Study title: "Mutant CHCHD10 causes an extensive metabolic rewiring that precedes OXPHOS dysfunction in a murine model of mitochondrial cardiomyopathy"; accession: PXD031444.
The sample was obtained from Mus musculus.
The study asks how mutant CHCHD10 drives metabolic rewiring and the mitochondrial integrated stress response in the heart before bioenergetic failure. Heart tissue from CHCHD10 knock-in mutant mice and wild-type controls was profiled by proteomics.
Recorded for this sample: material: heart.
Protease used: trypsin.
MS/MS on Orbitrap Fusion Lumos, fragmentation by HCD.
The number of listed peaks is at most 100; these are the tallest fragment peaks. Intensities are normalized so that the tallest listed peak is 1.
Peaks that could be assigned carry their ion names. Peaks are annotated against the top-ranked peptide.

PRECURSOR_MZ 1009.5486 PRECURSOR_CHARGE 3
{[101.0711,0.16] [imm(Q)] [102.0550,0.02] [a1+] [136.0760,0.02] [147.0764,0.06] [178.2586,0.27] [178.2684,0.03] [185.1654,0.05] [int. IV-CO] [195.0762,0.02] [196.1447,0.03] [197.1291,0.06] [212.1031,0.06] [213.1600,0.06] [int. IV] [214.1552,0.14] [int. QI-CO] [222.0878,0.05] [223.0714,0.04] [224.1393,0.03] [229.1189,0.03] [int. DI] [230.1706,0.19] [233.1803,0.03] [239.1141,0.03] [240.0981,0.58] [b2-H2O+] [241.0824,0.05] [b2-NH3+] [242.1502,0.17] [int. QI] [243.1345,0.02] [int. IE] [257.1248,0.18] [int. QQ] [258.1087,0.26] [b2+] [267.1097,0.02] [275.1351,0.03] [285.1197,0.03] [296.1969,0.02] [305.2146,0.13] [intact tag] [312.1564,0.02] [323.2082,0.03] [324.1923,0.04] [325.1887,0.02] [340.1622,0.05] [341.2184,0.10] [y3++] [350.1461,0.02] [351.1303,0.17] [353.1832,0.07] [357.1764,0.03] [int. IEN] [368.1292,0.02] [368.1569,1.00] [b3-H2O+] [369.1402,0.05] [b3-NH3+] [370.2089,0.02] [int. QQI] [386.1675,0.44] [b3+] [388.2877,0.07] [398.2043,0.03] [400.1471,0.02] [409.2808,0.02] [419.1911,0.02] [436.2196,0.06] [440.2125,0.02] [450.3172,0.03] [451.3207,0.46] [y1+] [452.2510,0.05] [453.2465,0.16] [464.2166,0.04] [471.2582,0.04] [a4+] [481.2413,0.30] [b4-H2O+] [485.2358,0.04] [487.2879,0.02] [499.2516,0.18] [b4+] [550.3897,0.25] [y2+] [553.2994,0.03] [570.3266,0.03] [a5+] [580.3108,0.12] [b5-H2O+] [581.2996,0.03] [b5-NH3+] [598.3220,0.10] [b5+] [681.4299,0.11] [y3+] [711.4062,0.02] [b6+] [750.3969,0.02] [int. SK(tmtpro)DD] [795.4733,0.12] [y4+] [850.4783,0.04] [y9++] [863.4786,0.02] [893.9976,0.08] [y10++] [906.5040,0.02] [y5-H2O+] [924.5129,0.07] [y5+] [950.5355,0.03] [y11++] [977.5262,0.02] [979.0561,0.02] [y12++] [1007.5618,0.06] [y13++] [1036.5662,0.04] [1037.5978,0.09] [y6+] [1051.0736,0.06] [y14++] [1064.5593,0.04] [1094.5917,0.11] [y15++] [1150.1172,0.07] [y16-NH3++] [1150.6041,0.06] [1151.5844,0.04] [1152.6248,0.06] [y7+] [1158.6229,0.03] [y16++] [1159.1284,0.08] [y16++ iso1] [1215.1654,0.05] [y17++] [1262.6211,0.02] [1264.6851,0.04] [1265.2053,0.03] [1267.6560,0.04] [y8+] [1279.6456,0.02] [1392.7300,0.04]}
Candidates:
1. EQQIVIQSSGGLSK(tmtpro)DDIENMVK(tmtpro) [high, 99%]
Mods: a TMTpro tag on K14 and a TMTpro tag on K22; Chemical formula: C117[13C]14H222N30[15N]4O44S; Monoisotopic mass: 3025.6251 Da; Precursor mass error: -0.4 ppm; Matched intensity: 71%; From protein: Stress-70 protein, mitochondrial (Hspa9, P38647)